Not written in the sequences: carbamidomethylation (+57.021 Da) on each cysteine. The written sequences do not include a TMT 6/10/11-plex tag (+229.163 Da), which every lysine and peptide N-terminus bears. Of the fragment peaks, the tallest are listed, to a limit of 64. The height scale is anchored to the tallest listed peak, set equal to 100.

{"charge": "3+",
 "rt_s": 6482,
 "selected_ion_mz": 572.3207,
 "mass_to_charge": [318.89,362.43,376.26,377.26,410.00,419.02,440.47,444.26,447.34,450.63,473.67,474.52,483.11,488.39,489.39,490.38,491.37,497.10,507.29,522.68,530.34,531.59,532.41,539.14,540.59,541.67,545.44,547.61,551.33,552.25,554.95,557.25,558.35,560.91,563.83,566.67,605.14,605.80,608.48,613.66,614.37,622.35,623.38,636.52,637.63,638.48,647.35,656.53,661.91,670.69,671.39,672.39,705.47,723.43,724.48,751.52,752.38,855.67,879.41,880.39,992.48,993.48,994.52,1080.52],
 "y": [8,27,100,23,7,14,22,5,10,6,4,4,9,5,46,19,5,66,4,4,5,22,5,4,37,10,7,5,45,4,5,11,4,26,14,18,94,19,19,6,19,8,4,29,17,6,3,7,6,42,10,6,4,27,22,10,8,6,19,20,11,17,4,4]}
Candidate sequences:
#1 ASYAEQLSM(ox)LK	confident
Modified residues: oxidation on M9 | Error: +1.5 ppm | Bonds covered: 8 of 10 | Protein: Nuclear mitotic apparatus protein 1 (NUMA1, Q14980) | Precursor neutral mass: 1713.940 Da | Order not fixed by the main ion series: A1-Y3
Assigned peaks:
318.89 → y3^2
362.43 → y4^2
376.26 → y1
377.26 → y1 iso1
419.02 → y5^2
440.47 → b6^2
483.11 → y6^2
489.39 → y2
490.38 → y2 iso1
497.10 → b7^2
540.59 → b8^2
551.33 → b3
552.25 → b3 iso1
566.67 → precursor-H2O^3
605.14 → b9-H2O^2
622.35 → b4
623.38 → b4 iso1
636.52 → y3
670.69 → b10^2
705.47 → y4-H2O
723.43 → y4
751.52 → b5
879.41 → b6
992.48 → b7

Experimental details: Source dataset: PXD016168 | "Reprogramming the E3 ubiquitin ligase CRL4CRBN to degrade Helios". This one is from Homo sapiens. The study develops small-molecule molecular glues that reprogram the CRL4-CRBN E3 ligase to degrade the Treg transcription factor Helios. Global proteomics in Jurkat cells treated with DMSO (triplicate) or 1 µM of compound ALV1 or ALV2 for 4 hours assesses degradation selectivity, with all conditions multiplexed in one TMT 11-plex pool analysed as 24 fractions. Urea lysis, reduction/alkylation, methanol/chloroform precipitation, LysC/trypsin digestion, TMT 11-plex labelling, high-pH reversed-phase fractionation into 24 pooled fractions; nanoLC 190 min gradient on Orbitrap Fusion Lumos. Conditions of this sample: run type: fraction series; strain: Jurkat; material: cells; health: T-cell acute lymphoblastic leukemia cell line; time: 4 hours; tmt channels: vehicle (DMSO) x3, ALV1 1 µM, ALV2 1 µM; fraction: 2. Peptides were produced with trypsin as the protease. Spectra were acquired by CID fragmentation; the instrument was Orbitrap Fusion Lumos. MS2 resolution: low (0.5 m/z tolerance).